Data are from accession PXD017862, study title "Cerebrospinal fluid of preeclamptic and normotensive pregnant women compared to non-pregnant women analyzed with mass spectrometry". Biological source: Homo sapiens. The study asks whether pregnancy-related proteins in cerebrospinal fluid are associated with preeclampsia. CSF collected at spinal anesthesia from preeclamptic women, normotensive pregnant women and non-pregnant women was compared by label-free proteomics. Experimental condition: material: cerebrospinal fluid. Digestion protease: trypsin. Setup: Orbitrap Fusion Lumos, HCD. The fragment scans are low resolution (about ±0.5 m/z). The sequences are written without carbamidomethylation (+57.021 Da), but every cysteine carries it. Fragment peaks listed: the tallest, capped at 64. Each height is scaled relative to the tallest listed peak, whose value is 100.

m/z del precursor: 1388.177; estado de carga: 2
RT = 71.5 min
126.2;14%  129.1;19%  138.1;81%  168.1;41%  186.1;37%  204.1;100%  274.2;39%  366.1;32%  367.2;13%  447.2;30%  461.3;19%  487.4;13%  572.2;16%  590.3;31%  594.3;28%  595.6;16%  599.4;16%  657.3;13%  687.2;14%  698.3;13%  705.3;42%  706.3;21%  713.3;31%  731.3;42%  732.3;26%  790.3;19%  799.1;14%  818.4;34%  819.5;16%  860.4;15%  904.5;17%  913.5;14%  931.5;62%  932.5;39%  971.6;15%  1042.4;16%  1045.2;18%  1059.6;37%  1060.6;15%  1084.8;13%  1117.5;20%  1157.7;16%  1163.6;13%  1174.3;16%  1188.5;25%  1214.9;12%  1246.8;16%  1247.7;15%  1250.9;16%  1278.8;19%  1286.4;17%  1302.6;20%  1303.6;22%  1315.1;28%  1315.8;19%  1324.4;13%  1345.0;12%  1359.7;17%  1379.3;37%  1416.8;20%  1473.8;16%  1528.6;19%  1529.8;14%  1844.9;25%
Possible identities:
- SMGGKEDLIWELLNQ(deam)AQEHFGKDK selected as M+1 [0.60]
- SMGGKEDLIWELLN(deam)Q(deam)AQEHFGKDK [0.20]
- SMGGKEDLIWELLNQAQ(deam)EHFGKDK selected as M+1 [0.05]
Organism: Homo sapiens
Neutral mass: 2774.339 Da (M+1 peak)
Fragment ions, assuming the first: 129.1 (y1-H2O), 447.2 (y4), 461.3 (b5), 572.2 (b6-H2O), 590.3 (b6), 594.3 (y5), 687.2 (b7-H2O), 705.3 (b7), 706.3 (b7 iso1), 713.3 (y6-H2O), 731.3 (y6), 732.3 (y6 iso1), 790.3 (a8), 818.4 (b8), 819.5 (b8 iso1), 860.4 (y7), 913.5 (b9-H2O or y15-H2O++), 931.5 (b9), 932.5 (b9 iso1), 1059.6 (y9), 1060.6 (y9 iso1), 1117.5 (b10), 1157.7 (y19++), 1188.5 (y10), 1278.8 (y22++), 1302.6 (y11), 1359.7 (b12)